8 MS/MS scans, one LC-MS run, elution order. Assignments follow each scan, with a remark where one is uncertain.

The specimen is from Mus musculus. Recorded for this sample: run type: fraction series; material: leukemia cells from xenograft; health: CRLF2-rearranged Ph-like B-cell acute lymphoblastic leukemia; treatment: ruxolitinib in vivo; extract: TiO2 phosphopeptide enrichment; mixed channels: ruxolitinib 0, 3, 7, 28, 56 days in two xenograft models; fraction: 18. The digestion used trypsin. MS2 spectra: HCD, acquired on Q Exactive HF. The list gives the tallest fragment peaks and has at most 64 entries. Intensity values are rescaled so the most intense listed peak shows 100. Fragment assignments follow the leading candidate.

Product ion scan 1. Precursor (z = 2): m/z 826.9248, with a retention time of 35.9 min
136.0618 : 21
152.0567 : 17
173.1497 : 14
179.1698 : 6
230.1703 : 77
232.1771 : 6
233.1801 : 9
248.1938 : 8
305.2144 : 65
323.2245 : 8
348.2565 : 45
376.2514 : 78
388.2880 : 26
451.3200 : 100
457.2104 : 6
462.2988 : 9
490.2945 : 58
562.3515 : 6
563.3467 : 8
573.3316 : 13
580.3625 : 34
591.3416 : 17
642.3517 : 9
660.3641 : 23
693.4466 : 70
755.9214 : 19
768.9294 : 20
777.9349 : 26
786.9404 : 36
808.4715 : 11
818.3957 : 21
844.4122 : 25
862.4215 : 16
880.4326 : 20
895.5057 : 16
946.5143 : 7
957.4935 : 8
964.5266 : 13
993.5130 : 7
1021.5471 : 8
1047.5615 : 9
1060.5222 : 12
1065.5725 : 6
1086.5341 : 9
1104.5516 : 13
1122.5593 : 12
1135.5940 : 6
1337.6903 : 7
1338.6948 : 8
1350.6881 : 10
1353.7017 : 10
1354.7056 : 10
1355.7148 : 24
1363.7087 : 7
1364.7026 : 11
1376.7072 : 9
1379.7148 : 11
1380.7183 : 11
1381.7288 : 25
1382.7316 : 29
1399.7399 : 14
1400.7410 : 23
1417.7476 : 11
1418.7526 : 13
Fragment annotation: y1 +K[+304.2071] = 451.3200; y2 +E = 580.3625; y3 +L = 693.4466; y4 +D = 808.4715; y5 +S = 895.5057; b1 +[+304.2071]-A = 376.2514; b2 +N = 490.2945; b3 +T = 591.3416; y2-18 = 562.3515; y6-98 = 964.5266; y7-98 = 1065.5725; b3-18 = 573.3316; b4-98 = 660.3641; b6-98 = 862.4215; b8-98 = 1104.5516; a1 = 348.2565; a2 = 462.2988; a3 = 563.3467; p-98^2+ = 777.9349; tag ion = 305.2144
Sequence: [+304.2071]-ANTS[+79.9663]SDLEK[+304.2071]
Est. probability: 0.95
Competing matches: -
Modifications: a TMTpro tag on the N-terminus, phosphorylation on S4 and a TMTpro tag on K9 | Calculated monoisotopic mass: 1651.8315 Da | Bond coverage: 8 of 8 | Protein match: E3 SUMO-protein ligase RanBP2 (Ranbp2, Q9ERU9)

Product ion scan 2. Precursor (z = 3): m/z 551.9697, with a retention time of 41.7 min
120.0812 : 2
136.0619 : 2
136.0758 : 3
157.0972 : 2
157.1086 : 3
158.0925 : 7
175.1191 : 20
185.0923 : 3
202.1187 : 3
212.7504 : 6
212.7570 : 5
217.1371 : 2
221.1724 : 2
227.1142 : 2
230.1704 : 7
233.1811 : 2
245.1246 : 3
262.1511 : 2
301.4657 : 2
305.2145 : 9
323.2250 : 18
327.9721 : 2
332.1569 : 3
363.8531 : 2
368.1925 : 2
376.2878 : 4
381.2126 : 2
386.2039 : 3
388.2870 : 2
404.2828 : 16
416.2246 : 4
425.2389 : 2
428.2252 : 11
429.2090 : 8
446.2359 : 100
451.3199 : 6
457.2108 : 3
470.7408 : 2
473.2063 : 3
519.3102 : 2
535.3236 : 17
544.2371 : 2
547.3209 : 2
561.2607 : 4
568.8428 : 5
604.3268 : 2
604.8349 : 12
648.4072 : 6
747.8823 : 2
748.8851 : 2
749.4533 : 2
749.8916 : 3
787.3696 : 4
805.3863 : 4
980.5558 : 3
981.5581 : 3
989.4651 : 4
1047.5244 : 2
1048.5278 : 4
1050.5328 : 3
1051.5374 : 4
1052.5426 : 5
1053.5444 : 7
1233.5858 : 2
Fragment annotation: y1 +R = 175.1191; y2 +S = 262.1511; y4 +PS = 446.2359; y5 +D = 561.2607; b1 +[+304.2071]-V = 404.2828; b2 +M = 535.3236; b3 +I = 648.4072; b4 +T = 749.4533; b7^2+ +TSR = 547.3209; b8^2+ +D = 604.8349; y1-18 = 157.1086; y1-17 = 158.0925; y2-17 = 245.1246; y3-17 = 332.1569; y4-18 = 428.2252; y4-17 = 429.2090; y5-17 = 544.2371; y7-17 = 787.3696; y9-17 = 989.4651; y11-17 = 1233.5858; a1 = 376.2878; internal PS-28 = 157.0972; internal PS = 185.0923; tag ion = 305.2145
Sequence: [+304.2071]-VMITTSRDPSSR
Est. probability: 0.99
Competing matches: -
Modifications: a TMTpro tag on the N-terminus | Calculated monoisotopic mass: 1652.8840 Da | Bond coverage: 8 of 11 | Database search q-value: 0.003 | Protein match: U3 small nucleolar ribonucleoprotein protein IMP4 (Imp4, Q8VHZ7)

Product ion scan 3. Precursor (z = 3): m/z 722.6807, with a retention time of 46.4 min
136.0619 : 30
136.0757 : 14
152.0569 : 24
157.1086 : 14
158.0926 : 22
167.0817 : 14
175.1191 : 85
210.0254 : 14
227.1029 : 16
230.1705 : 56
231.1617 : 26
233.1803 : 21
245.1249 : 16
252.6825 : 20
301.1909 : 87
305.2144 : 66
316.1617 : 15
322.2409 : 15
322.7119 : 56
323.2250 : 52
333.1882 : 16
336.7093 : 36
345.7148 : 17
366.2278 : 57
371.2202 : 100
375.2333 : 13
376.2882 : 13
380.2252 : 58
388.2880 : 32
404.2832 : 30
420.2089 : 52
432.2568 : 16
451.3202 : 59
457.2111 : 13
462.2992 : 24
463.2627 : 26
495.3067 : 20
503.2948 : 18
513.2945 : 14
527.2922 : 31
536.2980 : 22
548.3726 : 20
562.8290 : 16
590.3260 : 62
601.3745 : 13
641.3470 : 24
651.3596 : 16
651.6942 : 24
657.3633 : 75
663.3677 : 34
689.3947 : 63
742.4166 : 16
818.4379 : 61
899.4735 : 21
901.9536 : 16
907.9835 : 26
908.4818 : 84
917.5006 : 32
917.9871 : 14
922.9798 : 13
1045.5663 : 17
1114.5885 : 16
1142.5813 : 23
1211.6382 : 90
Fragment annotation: y1 +R = 175.1191; y3 +AS = 333.1882; y4 +V = 432.2568; y5 +A = 503.2948; y6 +S = 590.3260; y7 +V = 689.3947; y8 +E = 818.4379; y9 +V = 917.5006; y10 +Q = 1045.5663; b1^2+ +[+304.2071]-R = 231.1617; y1-18 = 157.1086; y1-17 = 158.0926; y2-17 = 245.1249; y3-17 = 316.1617; y11-98 = 1114.5885; y12-98 = 1211.6382; b3-98 = 601.3745; b3-98^2+ = 301.1909; b4-98^2+ = 336.7093; b5-98^2+ = 380.2252; b5-18^2+ = 420.2089; tag ion = 305.2144
Sequence: [+304.2071]-RAS[+79.9663]ASPS[+79.9663]QVEVSAVASR
Est. probability: 0.50
Competing matches: [+304.2071]-RAS[+79.9663]AS[+79.9663]PSQVEVSAVASR - 0.35; [+304.2071]-RASAS[+79.9663]PS[+79.9663]QVEVSAVASR - 0.15
Protein match: Solute carrier organic anion transporter family member 4C1 (Slco4c1, Q8BGD4)

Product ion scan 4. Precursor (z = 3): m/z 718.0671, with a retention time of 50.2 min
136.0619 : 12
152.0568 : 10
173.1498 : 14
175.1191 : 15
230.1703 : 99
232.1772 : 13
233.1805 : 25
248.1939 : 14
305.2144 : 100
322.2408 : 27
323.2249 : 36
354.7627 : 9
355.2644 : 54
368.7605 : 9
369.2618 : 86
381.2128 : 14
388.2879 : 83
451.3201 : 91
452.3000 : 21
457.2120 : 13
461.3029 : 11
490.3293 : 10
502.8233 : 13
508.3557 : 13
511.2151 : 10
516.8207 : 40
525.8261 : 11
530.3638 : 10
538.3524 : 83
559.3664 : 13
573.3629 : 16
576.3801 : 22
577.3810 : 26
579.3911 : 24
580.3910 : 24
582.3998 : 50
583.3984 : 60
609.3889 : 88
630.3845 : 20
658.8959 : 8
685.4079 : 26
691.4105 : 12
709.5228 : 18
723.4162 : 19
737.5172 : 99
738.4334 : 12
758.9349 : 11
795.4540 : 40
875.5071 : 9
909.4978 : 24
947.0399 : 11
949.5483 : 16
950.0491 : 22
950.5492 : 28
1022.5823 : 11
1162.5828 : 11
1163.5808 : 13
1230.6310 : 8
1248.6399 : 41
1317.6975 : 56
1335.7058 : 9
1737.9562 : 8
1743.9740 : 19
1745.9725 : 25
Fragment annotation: y1 +K[+304.2071] = 451.3201; y2 +S = 538.3524; y3 +A = 609.3889; y4 +E = 738.4334; y5 +G = 795.4540; y6 +N = 909.4978; y7 +L = 1022.5823; b1 +[+304.2071]-K[+304.2071] = 737.5172; b1^2+ = 369.2618; y10-98 = 1317.6975; b3-98^2+ = 452.3000; b4-98^2+ = 516.8207; b5-98^2+ = 573.3629; b6-98^2+ = 630.3845; b7-98^2+ = 658.8959; b8-98^2+ = 723.4162; b9-98^2+ = 758.9349; a1 = 709.5228; p-98^3+ = 685.4079; tag ion = 305.2144
Sequence: [+304.2071]-K[+304.2071]PS[+79.9663]ELNGEASK[+304.2071]
Est. probability: 0.95
Competing matches: -
Modifications: a TMTpro tag on the N-terminus, a TMTpro tag on K1, phosphorylation on S3 and a TMTpro tag on K11 | Calculated monoisotopic mass: 2151.1758 Da | Bond coverage: 8 of 10 | Protein match: CD44 antigen (Cd44, P15379)

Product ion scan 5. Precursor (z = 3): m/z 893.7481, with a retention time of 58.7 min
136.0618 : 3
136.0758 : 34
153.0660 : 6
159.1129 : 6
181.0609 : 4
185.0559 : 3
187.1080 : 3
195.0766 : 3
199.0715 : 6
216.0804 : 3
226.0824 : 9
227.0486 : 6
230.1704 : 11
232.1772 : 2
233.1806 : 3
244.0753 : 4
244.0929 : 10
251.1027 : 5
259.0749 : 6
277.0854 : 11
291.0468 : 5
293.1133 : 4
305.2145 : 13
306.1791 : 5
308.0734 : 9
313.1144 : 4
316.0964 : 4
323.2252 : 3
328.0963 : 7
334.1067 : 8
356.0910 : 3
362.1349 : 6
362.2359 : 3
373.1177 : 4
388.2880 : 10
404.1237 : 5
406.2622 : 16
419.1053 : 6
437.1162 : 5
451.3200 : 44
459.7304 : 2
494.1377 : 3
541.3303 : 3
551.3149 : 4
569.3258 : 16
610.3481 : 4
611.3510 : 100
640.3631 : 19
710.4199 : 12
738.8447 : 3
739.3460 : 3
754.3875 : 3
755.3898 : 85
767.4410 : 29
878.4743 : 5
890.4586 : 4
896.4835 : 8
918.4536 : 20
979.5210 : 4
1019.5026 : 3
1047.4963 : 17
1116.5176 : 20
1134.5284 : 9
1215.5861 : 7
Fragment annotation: y1 +K[+304.2071] = 451.3200; y2 +C[+57.0215] = 611.3510; y2^2+ = 306.1791; y3 +V = 710.4199; y4 +G = 767.4410; y5 +E = 896.4835; b1 +[+304.2071]-T = 406.2622; b2 +Y = 569.3258; b3 +A = 640.3631; b4 +D = 755.3898; b5 +Y = 918.4536; b6 +E = 1047.4963; b7 +S = 1134.5284; y5-18 = 878.4743; y6-64 = 979.5210; b2-18 = 551.3149; b7-18 = 1116.5176; b8-18 = 1215.5861; a2 = 541.3303; a5 = 890.4586; a6 = 1019.5026; internal SV-28 = 159.1129; internal SV = 187.1080; internal NE-18 = 226.0824; internal NE = 244.0929; internal M[+15.9949]E-18 = 259.0749; internal M[+15.9949]E = 277.0854; internal YE = 293.1133; internal C[+57.0215]M[+15.9949] = 308.0734; internal M[+15.9949]EG-18 = 316.0964; internal M[+15.9949]EG = 334.1067; internal NEC[+57.0215] = 404.1237; internal EC[+57.0215]M[+15.9949]-18 = 419.1053; internal EC[+57.0215]M[+15.9949] = 437.1162; internal C[+57.0215]M[+15.9949]EG = 494.1377; immonium Y = 136.0758; tag ion = 305.2145
Sequence: [+304.2071]-TYADYESVNEC[+57.0215]M[+15.9949]EGVC[+57.0215]K[+304.2071]
Est. probability: 0.99
Competing matches: -
Modifications: a TMTpro tag on the N-terminus, carbamidomethylation on C11, oxidation on M12, carbamidomethylation on C16 and a TMTpro tag on K17 | Calculated monoisotopic mass: 2678.2159 Da | Bond coverage: 12 of 16 | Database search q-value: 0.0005 | Protein match: Enhancer of rudimentary homolog (Erh, P84089)

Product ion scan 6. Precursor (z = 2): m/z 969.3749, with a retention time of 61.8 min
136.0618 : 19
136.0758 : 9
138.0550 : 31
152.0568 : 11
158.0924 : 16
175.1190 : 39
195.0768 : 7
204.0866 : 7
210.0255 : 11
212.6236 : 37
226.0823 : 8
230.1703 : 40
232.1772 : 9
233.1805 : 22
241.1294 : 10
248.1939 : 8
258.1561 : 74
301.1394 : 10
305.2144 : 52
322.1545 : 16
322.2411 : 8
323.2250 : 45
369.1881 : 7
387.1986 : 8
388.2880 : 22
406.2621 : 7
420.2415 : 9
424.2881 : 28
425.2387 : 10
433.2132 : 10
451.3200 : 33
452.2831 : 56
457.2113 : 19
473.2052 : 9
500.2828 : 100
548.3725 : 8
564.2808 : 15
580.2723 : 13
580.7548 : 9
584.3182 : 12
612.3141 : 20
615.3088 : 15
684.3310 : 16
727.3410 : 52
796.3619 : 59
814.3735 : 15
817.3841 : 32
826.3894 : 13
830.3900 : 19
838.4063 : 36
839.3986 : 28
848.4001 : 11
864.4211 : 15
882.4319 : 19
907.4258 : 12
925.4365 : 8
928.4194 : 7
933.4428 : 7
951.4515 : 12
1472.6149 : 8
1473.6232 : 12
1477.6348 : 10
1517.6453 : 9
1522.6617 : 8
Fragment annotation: y1 +R = 175.1190; y2 +M[+15.9949] = 322.1545; y4 +LE = 564.2808; b1 +[+304.2071]-F = 452.2831; b2 +C[+57.0215] = 612.3141; b3 +D = 727.3410; b4 +S = 814.3735; y1-17 = 158.0924; y2-64 = 258.1561; y3-64 = 387.1986; y4-64 = 500.2828; y5-64 = 615.3088; b4-18 = 796.3619; a1 = 424.2881; a2 = 584.3182; tag ion = 305.2144
Sequence: [+304.2071]-FC[+57.0215]DSPT[+79.9663]S[+79.9663]DLEM[+15.9949]R
Est. probability: 0.60
Competing matches: [+304.2071]-FC[+57.0215]DS[+79.9663]PTS[+79.9663]DLEM[+15.9949]R - 0.20; [+304.2071]-FC[+57.0215]DS[+79.9663]PT[+79.9663]SDLEM[+15.9949]R - 0.15

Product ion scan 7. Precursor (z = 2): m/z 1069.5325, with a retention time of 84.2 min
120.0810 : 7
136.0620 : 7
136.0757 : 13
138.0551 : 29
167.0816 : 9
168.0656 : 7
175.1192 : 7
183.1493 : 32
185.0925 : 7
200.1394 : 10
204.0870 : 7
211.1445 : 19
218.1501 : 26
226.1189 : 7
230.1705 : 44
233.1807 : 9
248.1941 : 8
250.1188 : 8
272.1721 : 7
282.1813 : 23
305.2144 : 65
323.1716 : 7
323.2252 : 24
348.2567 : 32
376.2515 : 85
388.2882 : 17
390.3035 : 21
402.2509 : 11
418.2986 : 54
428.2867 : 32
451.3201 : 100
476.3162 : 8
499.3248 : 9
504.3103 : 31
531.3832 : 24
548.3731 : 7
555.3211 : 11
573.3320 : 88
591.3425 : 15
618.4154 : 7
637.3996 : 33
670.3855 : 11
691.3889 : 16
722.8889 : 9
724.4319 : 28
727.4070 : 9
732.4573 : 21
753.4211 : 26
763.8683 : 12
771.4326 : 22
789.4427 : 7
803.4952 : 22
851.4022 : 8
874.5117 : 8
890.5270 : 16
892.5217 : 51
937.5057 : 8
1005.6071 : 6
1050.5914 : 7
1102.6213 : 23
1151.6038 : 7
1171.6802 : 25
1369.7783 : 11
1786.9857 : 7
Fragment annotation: y1 +K[+304.2071] = 451.3201; y2 +W = 637.3996; y3 +S = 724.4319; y5 +PA = 892.5217; y6 +L = 1005.6071; b1 +[+304.2071]-A = 376.2515; b2 +Q = 504.3103; y5-18 = 874.5117; y8-98 = 1171.6802; y10-98 = 1369.7783; b3-98 = 573.3320; b4-98 = 670.3855; b5-98 = 771.4326; b5-18 = 851.4022; a1 = 348.2567; a2 = 476.3162; internal LP-28 = 183.1493; internal LP = 211.1445; internal LPA = 282.1813; tag ion = 305.2144
Sequence: [+304.2071]-AQS[+79.9663]PTPS[+79.9663]LPASWK[+304.2071]
Est. probability: 0.85
Competing matches: [+304.2071]-AQSPT[+79.9663]PS[+79.9663]LPASWK[+304.2071] - 0.10
Modifications: a TMTpro tag on the N-terminus, phosphorylation on S3, phosphorylation on S7 and a TMTpro tag on K13 | Calculated monoisotopic mass: 2137.0507 Da | Bond coverage: 7 of 12 | Protein match: Synaptopodin-2 (Synpo2, Q91YE8)

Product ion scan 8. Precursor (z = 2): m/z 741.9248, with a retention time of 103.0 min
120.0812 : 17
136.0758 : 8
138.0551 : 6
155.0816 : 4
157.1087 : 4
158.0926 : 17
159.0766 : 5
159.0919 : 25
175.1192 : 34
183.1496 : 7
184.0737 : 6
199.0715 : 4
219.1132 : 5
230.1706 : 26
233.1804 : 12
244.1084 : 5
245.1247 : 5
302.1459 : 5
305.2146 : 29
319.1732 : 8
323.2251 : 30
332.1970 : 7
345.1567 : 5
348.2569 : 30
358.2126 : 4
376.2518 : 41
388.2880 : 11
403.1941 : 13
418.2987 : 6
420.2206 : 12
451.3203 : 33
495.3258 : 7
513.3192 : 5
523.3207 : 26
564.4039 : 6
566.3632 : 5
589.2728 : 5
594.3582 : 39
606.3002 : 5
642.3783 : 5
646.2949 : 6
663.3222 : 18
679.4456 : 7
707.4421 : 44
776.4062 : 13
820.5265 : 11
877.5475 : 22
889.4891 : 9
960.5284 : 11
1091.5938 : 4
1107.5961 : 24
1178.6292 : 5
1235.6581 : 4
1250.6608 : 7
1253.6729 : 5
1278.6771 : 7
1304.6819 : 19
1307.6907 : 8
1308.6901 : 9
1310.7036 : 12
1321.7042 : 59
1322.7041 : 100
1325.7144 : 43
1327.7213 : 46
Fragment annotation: y1 +R = 175.1192; y3 +GS = 319.1732; y4 +T = 420.2206; y5 +W = 606.3002; y6 +G = 663.3222; y7 +L = 776.4062; y8 +L = 889.4891; y9 +A = 960.5284; y10 +F = 1107.5961; b1 +[+304.2071]-A = 376.2518; b2 +F = 523.3207; b3 +A = 594.3582; b4 +L = 707.4421; b5 +L = 820.5265; b6 +G = 877.5475; y1-18 = 157.1087; y1-17 = 158.0926; y2-17 = 245.1247; y3-17 = 302.1459; y4-17 = 403.1941; y5-17 = 589.2728; y6-17 = 646.2949; a1 = 348.2569; a2 = 495.3258; a3 = 566.3632; a4 = 679.4456; internal TG = 159.0766; internal FA = 219.1132; internal GW = 244.1084; internal FAL = 332.1970; internal GWT = 345.1567; immonium F = 120.0812; immonium W = 159.0919; tag ion = 305.2146
Sequence: [+304.2071]-AFALLGWTGSR
Est. probability: 0.99
Competing matches: -
Modifications: a TMTpro tag on the N-terminus | Calculated monoisotopic mass: 1481.8315 Da | Bond coverage: 9 of 10 | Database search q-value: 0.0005 | Protein match: DNA nucleotidylexotransferase (Dntt, P09838)